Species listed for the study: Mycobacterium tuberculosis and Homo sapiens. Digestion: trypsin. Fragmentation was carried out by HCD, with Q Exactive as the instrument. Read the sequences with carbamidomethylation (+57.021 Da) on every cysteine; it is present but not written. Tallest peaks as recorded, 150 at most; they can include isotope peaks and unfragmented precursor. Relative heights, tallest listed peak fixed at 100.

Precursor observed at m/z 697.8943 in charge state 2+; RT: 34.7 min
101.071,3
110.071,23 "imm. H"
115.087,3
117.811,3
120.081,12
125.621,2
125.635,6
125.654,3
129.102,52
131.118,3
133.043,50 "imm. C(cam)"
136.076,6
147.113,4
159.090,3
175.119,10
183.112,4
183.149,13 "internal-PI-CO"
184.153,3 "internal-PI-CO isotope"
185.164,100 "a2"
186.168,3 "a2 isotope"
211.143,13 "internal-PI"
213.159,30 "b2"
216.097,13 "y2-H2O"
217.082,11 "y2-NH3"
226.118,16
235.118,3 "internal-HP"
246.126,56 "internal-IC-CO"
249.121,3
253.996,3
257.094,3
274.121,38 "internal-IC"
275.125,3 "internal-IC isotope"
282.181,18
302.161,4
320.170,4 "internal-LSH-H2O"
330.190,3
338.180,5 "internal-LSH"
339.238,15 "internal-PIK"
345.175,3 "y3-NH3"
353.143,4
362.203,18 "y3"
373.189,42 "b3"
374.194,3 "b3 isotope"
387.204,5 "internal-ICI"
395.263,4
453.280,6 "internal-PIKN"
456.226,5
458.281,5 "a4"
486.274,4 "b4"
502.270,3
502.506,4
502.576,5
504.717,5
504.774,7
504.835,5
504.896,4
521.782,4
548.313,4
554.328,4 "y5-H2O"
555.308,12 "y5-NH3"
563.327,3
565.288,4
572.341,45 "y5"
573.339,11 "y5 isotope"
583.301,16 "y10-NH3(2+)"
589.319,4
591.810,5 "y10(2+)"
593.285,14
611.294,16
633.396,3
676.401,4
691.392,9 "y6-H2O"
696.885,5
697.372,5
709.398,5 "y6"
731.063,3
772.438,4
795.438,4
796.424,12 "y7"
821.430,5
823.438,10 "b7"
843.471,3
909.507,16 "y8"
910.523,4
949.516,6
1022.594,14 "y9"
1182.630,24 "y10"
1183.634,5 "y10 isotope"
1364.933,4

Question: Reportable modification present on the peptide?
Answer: None to report.

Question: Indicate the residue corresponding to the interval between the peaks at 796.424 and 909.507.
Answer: They sit 113.083 apart, and that matches leucine or isoleucine (L/I) (residue mass 113.084).

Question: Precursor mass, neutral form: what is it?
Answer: 1393.774 Da, where the mass equals 2 times (m/z − 1.00728).

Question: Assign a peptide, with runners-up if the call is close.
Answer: VICILSHPIKNT [0.99]

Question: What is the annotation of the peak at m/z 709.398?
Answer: The ion y6 gives the peak at m/z 709.398; it corresponds to the last 6 residues (HPIKNT), charge 1+.

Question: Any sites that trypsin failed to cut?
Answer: 1 altogether: after K10.

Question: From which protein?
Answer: Rab GDP dissociation inhibitor beta (GDI2, P50395, Homo sapiens), residues 300 to 311.

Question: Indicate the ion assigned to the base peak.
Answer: m/z 185.164 is identified as a2, representing the first 2 residues (VI), charge 1+, minus CO.